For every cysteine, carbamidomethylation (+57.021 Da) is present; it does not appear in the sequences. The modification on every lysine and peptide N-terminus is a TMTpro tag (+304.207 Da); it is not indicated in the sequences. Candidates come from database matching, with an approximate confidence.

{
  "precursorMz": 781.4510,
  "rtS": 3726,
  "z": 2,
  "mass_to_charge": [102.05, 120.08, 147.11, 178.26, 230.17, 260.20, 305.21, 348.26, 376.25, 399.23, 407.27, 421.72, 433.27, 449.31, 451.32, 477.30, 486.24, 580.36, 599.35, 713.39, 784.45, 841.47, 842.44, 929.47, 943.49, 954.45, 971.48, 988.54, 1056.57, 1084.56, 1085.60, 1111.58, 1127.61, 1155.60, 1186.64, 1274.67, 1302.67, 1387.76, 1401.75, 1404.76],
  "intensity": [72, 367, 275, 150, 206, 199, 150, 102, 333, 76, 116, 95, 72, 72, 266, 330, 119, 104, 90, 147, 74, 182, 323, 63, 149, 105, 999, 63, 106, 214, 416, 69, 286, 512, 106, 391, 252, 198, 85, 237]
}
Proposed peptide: ATPFGGFEK
Est. probability: 99%
Calculated monoisotopic mass: 1560.8797 Da | Matched intensity: 33% | Neutral mass: 1560.887 Da | Specificity: one end was not made by the enzyme | Order not fixed by the main ion series: G6-F7
Fragment annotation:
y(1) 451.32
y(2) 580.36
y(4) 784.45
y(5) 841.47
y(6) 988.54
y(7) 1085.60
y(8) 1186.64
b(1) 376.25
b(2) 477.30
b(8) 1111.58
a(1) 348.26
a(2) 449.31
imm(E) 102.05
imm(F) 120.08
cleaved tag 305.21

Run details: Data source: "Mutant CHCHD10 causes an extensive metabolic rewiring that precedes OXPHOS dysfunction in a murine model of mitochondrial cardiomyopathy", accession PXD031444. The sample material stems from Mus musculus. Sample details: material: heart. Proteins were proteolysed with trypsin. Mass spectrometer Orbitrap Fusion Lumos, fragmentation HCD.